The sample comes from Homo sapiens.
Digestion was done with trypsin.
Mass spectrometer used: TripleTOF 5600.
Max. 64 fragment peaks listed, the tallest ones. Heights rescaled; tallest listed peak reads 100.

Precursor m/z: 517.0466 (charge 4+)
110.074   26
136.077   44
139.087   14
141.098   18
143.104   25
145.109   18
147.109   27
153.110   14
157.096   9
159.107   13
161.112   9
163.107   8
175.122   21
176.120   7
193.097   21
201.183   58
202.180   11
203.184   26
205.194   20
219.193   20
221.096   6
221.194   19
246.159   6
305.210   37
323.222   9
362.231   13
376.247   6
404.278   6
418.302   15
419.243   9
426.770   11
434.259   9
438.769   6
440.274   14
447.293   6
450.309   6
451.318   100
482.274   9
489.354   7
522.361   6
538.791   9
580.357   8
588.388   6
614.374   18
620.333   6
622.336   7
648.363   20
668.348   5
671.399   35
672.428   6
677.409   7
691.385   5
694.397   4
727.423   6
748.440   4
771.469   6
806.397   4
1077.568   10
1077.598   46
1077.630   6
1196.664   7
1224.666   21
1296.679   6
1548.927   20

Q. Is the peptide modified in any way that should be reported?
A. Yes, it is modified: an iTRAQ 8-plex tag on the N-terminus and an iTRAQ 8-plex tag on K13.

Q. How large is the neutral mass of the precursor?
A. Evaluating 4 × (m/z − 1.00728) gives 2064.157 Da.

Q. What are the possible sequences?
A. [iTRAQ8plex]-SRVTQSNFAVGYK[iTRAQ8plex] - almost certain, 99%

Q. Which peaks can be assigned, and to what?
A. imm. Y (136.077), b5++ (438.769), y1 (451.318), b6++ (482.274), y2 (614.374), b9++ (648.363), y3 (671.399), b7 (1077.598), a8 (1196.664), b8 (1224.666)

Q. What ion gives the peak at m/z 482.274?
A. The identity of the m/z 482.274 peak is b6++: the first 6 residues (SRVTQS), charge 2+.

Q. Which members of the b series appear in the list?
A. b5, b6, b7, b8 and b9.

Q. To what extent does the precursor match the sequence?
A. That is an error of -0.2 ppm, since the calculated m/z is 517.0467.

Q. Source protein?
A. Non-selective voltage-gated ion channel VDAC1 (VDAC1, P21796), residues 162 to 174.